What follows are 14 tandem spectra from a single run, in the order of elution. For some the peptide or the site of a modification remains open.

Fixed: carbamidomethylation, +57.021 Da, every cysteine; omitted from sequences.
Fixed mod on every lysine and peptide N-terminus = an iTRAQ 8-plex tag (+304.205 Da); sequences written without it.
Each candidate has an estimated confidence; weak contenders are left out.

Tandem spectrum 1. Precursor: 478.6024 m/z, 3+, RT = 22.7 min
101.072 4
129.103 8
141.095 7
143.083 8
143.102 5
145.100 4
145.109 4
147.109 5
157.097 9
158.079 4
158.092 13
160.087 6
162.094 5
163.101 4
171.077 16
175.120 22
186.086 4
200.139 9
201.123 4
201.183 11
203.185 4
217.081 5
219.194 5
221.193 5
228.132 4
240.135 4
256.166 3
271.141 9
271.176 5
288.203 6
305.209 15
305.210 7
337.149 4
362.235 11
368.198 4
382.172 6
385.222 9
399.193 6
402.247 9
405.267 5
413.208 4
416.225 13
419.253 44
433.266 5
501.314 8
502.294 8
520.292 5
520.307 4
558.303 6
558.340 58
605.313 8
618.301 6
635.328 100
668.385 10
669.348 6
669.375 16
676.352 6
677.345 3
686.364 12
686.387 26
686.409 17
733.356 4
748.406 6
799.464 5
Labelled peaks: 175.120 = y1+, 288.203 = y2+, 402.247 = y3+, 501.314 = y4+, 558.340 = y5+, 686.387 = y6+, 799.464 = y7+, 419.253 = b1+, 520.307 = b2+, 635.328 = b3+, 748.406 = b4+, 158.092 = y1-NH3+, 271.176 = y2-NH3+, 385.222 = y3-NH3+, 669.375 = y6-NH3+, 502.294 = b2-H2O+, 618.301 = b3-NH3+, 129.103 = internal GV-CO, 157.097 = internal GV, 186.086 = internal QG, 200.139 = internal NL-CO, 217.081 = internal TD, 228.132 = internal NL, 271.141 = internal GVN, 101.072 = imm Q, 305.210 = cleaved tag
Peptide call: NTDIQGVNLR - 99%

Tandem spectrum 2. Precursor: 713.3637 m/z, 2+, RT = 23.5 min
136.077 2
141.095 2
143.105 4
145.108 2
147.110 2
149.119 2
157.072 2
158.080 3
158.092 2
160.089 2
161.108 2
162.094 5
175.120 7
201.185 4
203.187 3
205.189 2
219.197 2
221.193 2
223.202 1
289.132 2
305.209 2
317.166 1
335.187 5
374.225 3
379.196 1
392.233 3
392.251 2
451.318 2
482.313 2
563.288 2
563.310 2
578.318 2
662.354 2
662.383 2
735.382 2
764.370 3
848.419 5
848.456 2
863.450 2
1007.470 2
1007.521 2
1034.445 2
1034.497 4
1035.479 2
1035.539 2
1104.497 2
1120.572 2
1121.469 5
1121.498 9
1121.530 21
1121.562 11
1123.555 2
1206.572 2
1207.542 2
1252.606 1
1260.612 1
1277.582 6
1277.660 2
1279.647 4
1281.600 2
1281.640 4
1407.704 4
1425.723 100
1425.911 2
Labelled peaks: 175.120 = y1+, 563.288 = y5+, 662.354 = y6+, 848.419 = y8+, 1034.497 = y10+, 392.251 = b1+, 578.318 = b3+, 764.370 = b5+, 863.450 = b6+, 1120.572 = b9+, 158.092 = y1-NH3+, 289.132 = y2-NH3+, 1425.723 = parent+
Peptide call: SGEGEVSGLMR - 90%

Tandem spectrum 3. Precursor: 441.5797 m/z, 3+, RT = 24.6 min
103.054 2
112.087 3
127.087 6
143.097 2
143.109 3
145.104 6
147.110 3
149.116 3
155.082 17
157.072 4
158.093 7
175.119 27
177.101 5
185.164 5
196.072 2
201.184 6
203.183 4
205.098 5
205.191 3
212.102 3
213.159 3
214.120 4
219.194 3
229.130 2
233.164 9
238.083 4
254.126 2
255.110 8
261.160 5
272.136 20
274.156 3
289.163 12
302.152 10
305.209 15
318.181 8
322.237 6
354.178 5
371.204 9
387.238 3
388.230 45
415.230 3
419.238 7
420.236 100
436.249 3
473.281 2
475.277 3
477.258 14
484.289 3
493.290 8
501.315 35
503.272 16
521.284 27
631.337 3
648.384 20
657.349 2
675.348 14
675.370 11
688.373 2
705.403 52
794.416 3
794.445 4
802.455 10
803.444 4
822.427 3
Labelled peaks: 175.119 = y1+, 289.163 = y2+, 388.230 = y3+, 501.315 = y4+, 648.384 = y5+, 705.403 = y6+, 802.455 = y7+, 420.236 = b1+, 521.284 = b2+, 675.370 = b4+, 822.427 = b5+, 158.093 = y1-NH3+, 272.136 = y2-NH3+, 371.204 = y3-NH3+, 484.289 = y4-NH3+, 688.373 = y6-NH3+, 503.272 = b2-H2O+, 657.349 = b4-H2O+, 493.290 = a2+, 127.087 = internal PG-CO, 155.082 = internal PG, 177.101 = internal GF-CO, 185.164 = internal IV-CO, 205.098 = internal GF, 213.159 = internal IV, 214.120 = internal VN, 233.164 = internal FI-CO, 261.160 = internal FI, 302.152 = internal PGF, 318.181 = internal GFI, 415.230 = internal PGFI, 112.087 = imm R-NH3
Peptide call: DTPGFIVNR - 99%

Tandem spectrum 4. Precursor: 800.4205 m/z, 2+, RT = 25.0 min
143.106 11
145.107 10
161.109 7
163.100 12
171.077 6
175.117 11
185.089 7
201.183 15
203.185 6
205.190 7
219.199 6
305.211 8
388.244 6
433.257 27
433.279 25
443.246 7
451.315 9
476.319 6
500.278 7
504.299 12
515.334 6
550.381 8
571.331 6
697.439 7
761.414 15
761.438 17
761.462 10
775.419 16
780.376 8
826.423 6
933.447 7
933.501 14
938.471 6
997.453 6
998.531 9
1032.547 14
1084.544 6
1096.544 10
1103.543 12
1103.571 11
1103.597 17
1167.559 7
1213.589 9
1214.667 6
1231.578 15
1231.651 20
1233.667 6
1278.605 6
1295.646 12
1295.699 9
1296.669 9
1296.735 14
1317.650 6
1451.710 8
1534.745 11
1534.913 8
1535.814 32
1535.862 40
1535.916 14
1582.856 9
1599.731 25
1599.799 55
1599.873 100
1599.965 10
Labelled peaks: 175.117 = y1+, 515.334 = y5+, 997.453 = y9+, 1096.544 = y10+, 1167.559 = y11+, 433.279 = b1+, 504.299 = b2+, 775.419 = b5+, 938.471 = b6+, 1032.547 = y10-CH4SO+, 1103.571 = y11-CH4SO+, 1295.646 = b10-NH3+, 476.319 = a2+, 305.211 = cleaved tag
Peptide call: QAVGDYM(+15.99)GVALR - 90%

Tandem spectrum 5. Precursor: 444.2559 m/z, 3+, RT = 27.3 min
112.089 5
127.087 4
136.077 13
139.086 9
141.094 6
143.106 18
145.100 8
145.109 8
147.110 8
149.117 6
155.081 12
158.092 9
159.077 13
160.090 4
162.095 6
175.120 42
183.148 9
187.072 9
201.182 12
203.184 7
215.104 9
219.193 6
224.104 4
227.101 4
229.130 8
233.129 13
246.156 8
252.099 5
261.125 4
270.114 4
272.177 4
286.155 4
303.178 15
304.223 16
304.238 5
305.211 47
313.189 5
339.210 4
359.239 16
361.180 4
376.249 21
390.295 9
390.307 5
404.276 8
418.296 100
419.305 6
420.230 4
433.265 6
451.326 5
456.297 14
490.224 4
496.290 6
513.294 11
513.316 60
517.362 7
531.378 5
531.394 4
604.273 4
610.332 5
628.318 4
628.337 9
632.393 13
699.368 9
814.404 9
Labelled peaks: 175.120 = y1+, 246.156 = y2+, 359.239 = y3+, 456.297 = y4+, 513.316 = y5+, 628.337 = y6+, 699.368 = y7+, 814.404 = y8+, 418.296 = b1+, 517.362 = b2+, 632.393 = b3+, 158.092 = y1-NH3+, 229.130 = y2-NH3+, 496.290 = y5-NH3+, 610.332 = y6-H2O+, 390.307 = a1+, 127.087 = internal GP-CO, 155.081 = internal GP, 159.077 = internal DA-CO, 187.072 = internal DA, 215.104 = internal VD, 305.211 = cleaved tag
Peptide call: LVDADGPLAR - 99%

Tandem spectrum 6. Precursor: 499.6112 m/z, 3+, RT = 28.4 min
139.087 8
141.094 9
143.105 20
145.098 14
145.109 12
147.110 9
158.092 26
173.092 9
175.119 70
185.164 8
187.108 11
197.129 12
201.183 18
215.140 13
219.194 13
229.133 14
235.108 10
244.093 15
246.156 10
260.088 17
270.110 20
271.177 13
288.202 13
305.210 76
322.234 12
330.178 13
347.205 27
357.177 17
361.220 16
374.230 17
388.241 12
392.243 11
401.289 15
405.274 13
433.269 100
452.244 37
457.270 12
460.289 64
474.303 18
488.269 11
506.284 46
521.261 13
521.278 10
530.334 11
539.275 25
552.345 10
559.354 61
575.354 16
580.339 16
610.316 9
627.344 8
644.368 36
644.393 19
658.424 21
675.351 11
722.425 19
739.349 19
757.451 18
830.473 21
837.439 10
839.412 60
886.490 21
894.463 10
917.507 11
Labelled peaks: 175.119 = y1+, 246.156 = y2+, 347.205 = y3+, 460.289 = y4+, 559.354 = y5+, 658.424 = y6+, 830.473 = y8+, 917.507 = y9+, 433.269 = b1+, 580.339 = b2+, 839.412 = b5+, 158.092 = y1-NH3+, 229.133 = y2-NH3+, 330.178 = y3-NH3+, 271.177 = y5-H2O++, 405.274 = a1+, 552.345 = a2+, 145.098 = internal TA-CO, 173.092 = internal TA, 197.129 = internal LT-H2O, 215.140 = internal LT, 235.108 = internal FS, 260.088 = internal SGD, 305.210 = cleaved tag
Peptide call: QFSGDVVLTAR - 99%

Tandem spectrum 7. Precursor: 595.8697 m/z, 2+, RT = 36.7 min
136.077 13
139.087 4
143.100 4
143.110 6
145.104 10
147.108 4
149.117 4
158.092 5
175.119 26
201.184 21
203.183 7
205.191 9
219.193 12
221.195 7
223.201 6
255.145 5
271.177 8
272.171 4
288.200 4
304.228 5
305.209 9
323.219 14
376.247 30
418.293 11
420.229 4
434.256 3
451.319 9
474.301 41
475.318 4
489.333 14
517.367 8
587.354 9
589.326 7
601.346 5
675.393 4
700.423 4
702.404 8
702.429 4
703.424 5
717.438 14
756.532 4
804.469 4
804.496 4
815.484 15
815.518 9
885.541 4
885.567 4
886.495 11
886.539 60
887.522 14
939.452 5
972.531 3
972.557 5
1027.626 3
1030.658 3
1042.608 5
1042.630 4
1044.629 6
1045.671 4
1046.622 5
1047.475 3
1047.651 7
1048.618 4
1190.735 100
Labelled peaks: 175.119 = y1+, 288.200 = y2+, 474.301 = y4+, 589.326 = y5+, 702.404 = y6+, 815.484 = y7+, 376.247 = b1+, 489.333 = b2+, 717.438 = b4+, 804.469 = b5+, 158.092 = y1-NH3+, 271.177 = y2-NH3+, 885.541 = b6-H2O+, 587.354 = parent-NH3++, 1190.735 = parent+, 305.209 = cleaved tag
Peptide call: ALIDSVLR - 99%

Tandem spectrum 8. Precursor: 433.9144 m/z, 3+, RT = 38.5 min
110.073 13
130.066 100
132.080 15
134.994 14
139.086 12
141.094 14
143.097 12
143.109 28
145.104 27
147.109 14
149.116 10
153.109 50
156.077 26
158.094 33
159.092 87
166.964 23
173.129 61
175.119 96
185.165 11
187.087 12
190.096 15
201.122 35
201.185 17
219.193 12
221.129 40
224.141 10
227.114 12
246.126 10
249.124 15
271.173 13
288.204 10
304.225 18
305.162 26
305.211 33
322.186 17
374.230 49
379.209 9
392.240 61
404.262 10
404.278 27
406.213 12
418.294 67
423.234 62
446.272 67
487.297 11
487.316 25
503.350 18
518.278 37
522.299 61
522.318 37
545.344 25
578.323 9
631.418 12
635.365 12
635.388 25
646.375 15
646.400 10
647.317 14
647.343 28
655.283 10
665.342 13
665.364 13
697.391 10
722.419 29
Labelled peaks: 175.119 = y1+, 322.186 = y2+, 423.234 = y3+, 522.299 = y4+, 635.388 = y5+, 722.419 = y6+, 392.240 = b1+, 578.323 = b2+, 665.364 = b3+, 158.094 = y1-NH3+, 305.162 = y2-NH3+, 406.213 = y3-NH3+, 647.343 = b3-H2O+, 159.092 = imm W, 305.211 = cleaved tag
Peptide call: SWSLVTFR - 99%

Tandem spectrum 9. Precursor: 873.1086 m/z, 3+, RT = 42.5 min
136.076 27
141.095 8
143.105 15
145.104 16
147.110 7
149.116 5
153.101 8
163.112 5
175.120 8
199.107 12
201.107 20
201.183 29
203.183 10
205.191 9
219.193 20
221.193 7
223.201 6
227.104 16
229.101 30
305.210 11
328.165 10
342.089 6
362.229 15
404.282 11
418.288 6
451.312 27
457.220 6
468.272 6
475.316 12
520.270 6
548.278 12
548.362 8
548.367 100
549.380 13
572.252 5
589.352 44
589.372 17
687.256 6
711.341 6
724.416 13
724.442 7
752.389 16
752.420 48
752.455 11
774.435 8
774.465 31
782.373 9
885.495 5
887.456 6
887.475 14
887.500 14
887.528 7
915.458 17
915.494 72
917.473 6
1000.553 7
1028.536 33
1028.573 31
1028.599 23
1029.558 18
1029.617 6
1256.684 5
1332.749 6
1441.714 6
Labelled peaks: 451.312 = y1+, 548.367 = y2+, 774.465 = y4+, 362.229 = b1+, 475.316 = b2+, 589.352 = b3+, 752.420 = b4+, 915.494 = b5+, 1028.573 = b6+, 1256.684 = b8+, 885.495 = y5-H2O+, 199.107 = internal EP-CO, 227.104 = internal EP, 229.101 = internal PM, 328.165 = internal PMV, 136.076 = imm Y, 305.210 = cleaved tag
Peptide call: GLNYYLPMVEDDEPEPK - 99%

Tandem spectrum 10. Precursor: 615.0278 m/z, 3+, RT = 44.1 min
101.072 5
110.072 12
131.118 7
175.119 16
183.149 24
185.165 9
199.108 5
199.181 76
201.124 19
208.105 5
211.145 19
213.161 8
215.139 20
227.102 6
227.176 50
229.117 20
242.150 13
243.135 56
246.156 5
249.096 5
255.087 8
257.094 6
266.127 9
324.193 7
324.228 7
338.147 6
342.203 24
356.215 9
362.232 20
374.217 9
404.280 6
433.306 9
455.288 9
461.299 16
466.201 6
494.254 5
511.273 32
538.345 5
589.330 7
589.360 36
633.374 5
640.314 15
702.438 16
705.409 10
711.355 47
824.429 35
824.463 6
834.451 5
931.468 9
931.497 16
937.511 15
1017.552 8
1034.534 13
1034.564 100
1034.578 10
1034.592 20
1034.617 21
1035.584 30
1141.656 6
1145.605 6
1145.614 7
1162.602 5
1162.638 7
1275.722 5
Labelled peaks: 175.119 = y1+, 705.409 = y6+, 834.451 = y7+, 931.497 = y8+, 1141.656 = y10+, 362.232 = b1+, 461.299 = b2+, 589.360 = b3+, 702.438 = b4+, 433.306 = a2+, 101.072 = imm Q
Peptide call: GVQIPLPEGINFVR - 90%

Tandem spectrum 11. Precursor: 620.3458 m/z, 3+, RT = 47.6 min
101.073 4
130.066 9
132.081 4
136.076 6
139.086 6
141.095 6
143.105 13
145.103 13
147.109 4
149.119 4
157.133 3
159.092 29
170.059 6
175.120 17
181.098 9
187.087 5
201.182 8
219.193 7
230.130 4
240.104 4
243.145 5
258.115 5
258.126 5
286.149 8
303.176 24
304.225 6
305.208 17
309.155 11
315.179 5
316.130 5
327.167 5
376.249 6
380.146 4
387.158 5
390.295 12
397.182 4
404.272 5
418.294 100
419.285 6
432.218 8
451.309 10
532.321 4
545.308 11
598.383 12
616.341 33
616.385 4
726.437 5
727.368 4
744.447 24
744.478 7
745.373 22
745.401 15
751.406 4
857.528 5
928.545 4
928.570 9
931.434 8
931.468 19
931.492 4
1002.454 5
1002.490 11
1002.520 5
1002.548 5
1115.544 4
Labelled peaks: 175.120 = y1+, 303.176 = y2+, 432.218 = y3+, 545.308 = y4+, 616.341 = y5+, 745.373 = y6+, 931.468 = y7+, 1002.490 = y8+, 418.294 = b1+, 616.385 = b3+, 744.447 = b4+, 857.528 = b5+, 928.570 = b6+, 286.149 = y2-NH3+, 727.368 = y6-H2O+, 598.383 = b3-H2O+, 726.437 = b4-H2O+, 390.295 = a1+, 309.155 = internal PTQ-H2O, 327.167 = internal PTQ, 159.092 = imm W, 305.208 = cleaved tag
Peptide call: LPTQLAWEALEQR - 99%

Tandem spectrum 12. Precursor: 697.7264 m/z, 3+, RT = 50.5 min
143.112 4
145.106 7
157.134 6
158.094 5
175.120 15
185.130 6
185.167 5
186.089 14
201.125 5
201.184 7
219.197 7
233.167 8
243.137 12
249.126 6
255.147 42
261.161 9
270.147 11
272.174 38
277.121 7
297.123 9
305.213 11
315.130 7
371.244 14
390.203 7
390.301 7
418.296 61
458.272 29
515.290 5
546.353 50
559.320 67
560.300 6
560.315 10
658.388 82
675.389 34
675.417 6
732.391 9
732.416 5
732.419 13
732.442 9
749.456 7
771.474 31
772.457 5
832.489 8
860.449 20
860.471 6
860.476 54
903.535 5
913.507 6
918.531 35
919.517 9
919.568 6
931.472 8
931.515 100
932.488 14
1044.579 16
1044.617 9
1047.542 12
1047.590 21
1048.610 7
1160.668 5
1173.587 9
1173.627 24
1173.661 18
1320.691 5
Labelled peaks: 175.120 = y1+, 272.174 = y2+, 371.244 = y3+, 458.272 = y4+, 559.320 = y5+, 658.388 = y6+, 771.474 = y7+, 918.531 = y8+, 1047.590 = y9+, 1160.668 = y10+, 418.296 = b1+, 546.353 = b2+, 675.389 = b3+, 732.419 = b4+, 860.476 = b5+, 931.515 = b6+, 1044.617 = b7+, 1173.627 = b8+, 1320.691 = b9+, 158.094 = y1-NH3+, 255.147 = y2-NH3+, 515.290 = y9-H2O++, 913.507 = b6-H2O+, 390.301 = a1+, 832.489 = a5+, 157.134 = internal AL-CO, 185.130 = internal AL, 186.089 = internal GQ, 201.125 = internal VT, 233.167 = internal FL-CO, 249.126 = internal EF-CO, 261.161 = internal FL, 277.121 = internal EF, 315.130 = internal QEG, 390.203 = internal LEF, 305.213 = cleaved tag
Peptide call: LQEGQALEFLVTSVPR - 99%

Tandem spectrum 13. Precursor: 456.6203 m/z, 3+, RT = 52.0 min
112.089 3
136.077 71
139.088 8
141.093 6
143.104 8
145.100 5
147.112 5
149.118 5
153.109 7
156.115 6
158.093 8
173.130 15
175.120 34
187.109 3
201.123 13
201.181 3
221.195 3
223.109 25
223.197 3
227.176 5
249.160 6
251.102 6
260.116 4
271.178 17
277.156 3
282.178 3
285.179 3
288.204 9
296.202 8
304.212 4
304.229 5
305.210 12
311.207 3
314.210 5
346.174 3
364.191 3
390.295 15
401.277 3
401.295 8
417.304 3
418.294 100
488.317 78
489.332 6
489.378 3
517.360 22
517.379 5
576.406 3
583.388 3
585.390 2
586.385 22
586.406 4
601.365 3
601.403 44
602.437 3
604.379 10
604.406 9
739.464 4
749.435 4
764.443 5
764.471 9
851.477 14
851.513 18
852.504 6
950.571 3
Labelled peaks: 175.120 = y1+, 288.204 = y2+, 401.295 = y3+, 488.317 = y4+, 601.403 = y5+, 764.471 = y6+, 851.513 = y7+, 950.571 = y8+, 418.294 = b1+, 517.360 = b2+, 604.406 = b3+, 158.093 = y1-NH3+, 271.178 = y2-NH3+, 583.388 = y5-H2O+, 586.385 = b3-H2O+, 749.435 = b4-H2O+, 390.295 = a1+, 489.378 = a2+, 576.406 = a3+, 173.130 = internal LS-CO, 187.109 = internal VS, 201.123 = internal LS, 223.109 = internal SY-CO, 227.176 = internal LL, 249.160 = internal YL-CO, 251.102 = internal SY, 277.156 = internal YL, 314.210 = internal LSL, 364.191 = internal SYL, 112.089 = imm R-NH3, 136.077 = imm Y
Peptide call: LVSYLSLLR - 99%

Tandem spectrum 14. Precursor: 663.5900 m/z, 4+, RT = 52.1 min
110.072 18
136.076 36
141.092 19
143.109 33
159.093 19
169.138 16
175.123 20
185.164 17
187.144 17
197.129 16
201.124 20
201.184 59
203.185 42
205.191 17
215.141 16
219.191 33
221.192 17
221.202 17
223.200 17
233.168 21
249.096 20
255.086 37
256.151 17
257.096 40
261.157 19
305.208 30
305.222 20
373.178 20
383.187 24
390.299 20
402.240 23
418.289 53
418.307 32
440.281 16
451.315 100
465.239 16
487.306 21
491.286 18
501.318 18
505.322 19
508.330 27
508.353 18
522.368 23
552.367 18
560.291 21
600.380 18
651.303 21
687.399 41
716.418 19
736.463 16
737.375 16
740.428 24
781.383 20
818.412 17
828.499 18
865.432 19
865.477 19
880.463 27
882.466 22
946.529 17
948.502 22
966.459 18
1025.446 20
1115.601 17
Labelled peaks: 451.315 = y1+, 508.330 = y2+, 740.428 = y4+, 651.303 = b3+, 865.432 = b5+, 305.208 = cleaved tag
Peptide call: ADCTITM(+15.99)ADSDLLALMTGK - 80%; or ADCTITMADSDLLALM(+15.99)TGK - 10%

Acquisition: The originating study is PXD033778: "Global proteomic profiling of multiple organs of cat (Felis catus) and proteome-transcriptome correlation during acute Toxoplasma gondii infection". Sample from Felis catus. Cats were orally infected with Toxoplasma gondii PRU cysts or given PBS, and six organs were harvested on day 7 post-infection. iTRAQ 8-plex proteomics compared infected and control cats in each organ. Conditions of this sample: time: 7 days post-infection. Protein cleavage by trypsin. Acquisition instrument: TripleTOF 5600.